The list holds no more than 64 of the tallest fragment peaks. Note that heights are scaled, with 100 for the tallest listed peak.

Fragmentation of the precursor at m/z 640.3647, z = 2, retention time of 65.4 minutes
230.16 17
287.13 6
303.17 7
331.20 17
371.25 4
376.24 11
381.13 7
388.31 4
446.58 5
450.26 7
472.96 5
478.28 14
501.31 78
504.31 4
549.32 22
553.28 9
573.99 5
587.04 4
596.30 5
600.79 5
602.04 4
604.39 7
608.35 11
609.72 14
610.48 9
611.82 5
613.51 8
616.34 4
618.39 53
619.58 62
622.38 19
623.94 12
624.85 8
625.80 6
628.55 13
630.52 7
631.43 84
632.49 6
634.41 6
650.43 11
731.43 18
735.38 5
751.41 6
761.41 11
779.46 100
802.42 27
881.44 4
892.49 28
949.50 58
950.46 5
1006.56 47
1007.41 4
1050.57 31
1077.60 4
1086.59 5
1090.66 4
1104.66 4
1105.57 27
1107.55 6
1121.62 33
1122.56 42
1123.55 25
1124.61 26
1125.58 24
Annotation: [(303.17, "a1"), (331.20, "b1"), (371.25, "y3-NH3"), (388.31, "y3"), (450.26, "a2"), (478.28, "b2"), (501.31, "y4"), (549.32, "b3"), (622.38, "a4"), (631.43, "precursor-H2O++"), (650.43, "b4"), (731.43, "y6"), (751.41, "a5"), (761.41, "b5-H2O"), (779.46, "b5"), (802.42, "y7"), (892.49, "b6"), (949.50, "y8"), (950.46, "y8 M+1"), (1006.56, "b7"), (1007.41, "b7 M+1"), (1077.60, "a8"), (1105.57, "b8")]
Leading candidate: [TMT6plex]-TFATELNVR (confidence 99%)
Modified residues: a TMT 6/10/11-plex tag on the N-terminus | Formula: C54[13C]4H95N14[15N]O17 | Calculated monoisotopic mass: 1278.7135 Da | Error: +1.1 ppm | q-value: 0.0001 | From protein: SH3 domain and tetratricopeptide repeat-containing protein 1 (SH3TC1, Q8TE82) | Species: Homo sapiens | Measured neutral mass: 1278.715 Da | Order not shown by the fragments: none

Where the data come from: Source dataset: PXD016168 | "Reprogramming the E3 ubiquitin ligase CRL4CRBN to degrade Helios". This sample is of Homo sapiens origin. The sample: run type: fraction series; strain: Jurkat; material: cells; health: T-cell acute lymphoblastic leukemia cell line; time: 4 hours; tmt channels: vehicle (DMSO) x3, ALV1 1 µM, ALV2 1 µM; fraction: 3. Protease used: trypsin. Fragmentation: CID; instrument: Orbitrap Fusion Lumos. Fragment tolerance: 0.5 m/z.